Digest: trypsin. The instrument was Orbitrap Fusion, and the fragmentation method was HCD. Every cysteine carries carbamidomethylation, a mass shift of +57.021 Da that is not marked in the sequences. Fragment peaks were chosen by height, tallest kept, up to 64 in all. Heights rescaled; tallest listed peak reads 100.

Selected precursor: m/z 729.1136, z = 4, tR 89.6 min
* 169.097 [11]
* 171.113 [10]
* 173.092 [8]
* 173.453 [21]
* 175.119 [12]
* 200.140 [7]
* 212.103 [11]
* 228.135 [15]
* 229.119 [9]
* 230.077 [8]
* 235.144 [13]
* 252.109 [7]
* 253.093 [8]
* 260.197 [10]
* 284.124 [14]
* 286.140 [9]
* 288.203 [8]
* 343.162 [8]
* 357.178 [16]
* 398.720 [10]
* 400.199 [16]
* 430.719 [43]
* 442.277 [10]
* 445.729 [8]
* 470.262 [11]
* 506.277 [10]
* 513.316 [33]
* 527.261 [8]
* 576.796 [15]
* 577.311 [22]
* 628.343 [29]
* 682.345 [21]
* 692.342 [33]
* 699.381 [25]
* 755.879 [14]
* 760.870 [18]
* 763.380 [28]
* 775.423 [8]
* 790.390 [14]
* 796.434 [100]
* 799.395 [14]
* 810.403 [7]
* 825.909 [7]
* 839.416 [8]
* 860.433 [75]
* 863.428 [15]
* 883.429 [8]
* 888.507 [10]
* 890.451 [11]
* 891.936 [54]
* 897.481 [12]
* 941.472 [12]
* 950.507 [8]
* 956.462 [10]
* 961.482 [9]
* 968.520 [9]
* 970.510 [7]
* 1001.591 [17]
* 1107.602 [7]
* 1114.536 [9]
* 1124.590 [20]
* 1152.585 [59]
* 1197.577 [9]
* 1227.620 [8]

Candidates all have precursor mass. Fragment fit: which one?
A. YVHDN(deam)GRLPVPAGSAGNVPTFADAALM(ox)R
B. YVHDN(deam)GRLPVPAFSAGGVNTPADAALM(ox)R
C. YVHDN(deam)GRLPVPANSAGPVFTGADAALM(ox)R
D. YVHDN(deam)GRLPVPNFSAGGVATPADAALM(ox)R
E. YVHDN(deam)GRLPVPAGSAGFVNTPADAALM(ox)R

D: YVHDN(deam)GRLPVPNFSAGGVATPADAALM(ox)R.

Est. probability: 0.90
Peak identities:
* 796.434 = y8-CH4SO
* 860.433 = y8
* 1152.585 = b10
* 891.936 = b17++
* 430.719 = y8++
* 692.342 = y6
* 513.316 = y5-CH4SO
* 628.343 = y6-CH4SO
* 763.380 = y7
* 699.381 = y7-CH4SO
* 577.311 = y5
* 682.345 = b12++
* 1124.590 = a10
* 400.199 = b3
* 863.428 = b16++
* 228.135 = internal GVA
* 576.796 = b10++
* 790.390 = b14-H2O++
* 755.879 = b13++
* 799.395 = b14++
* 284.124 = internal PAD
* 235.144 = a2
* 175.119 = y1
* 897.481 = y9-CH4SO
* 941.472 = b18++
* 212.103 = internal PN
* 169.097 = internal PA
* 956.462 = b8
* 398.720 = y8-CH4SO++
* 442.277 = y4-CH4SO
* 506.277 = y4
* 171.113 = internal VA
* 961.482 = y9
* 968.520 = y10-CH4SO
* 253.093 = internal HD
* 527.261 = b9++
* 173.092 = internal AT
* 883.429 = b17-NH3++
* 1227.620 = y13-H2O
* 825.909 = b15-H2O++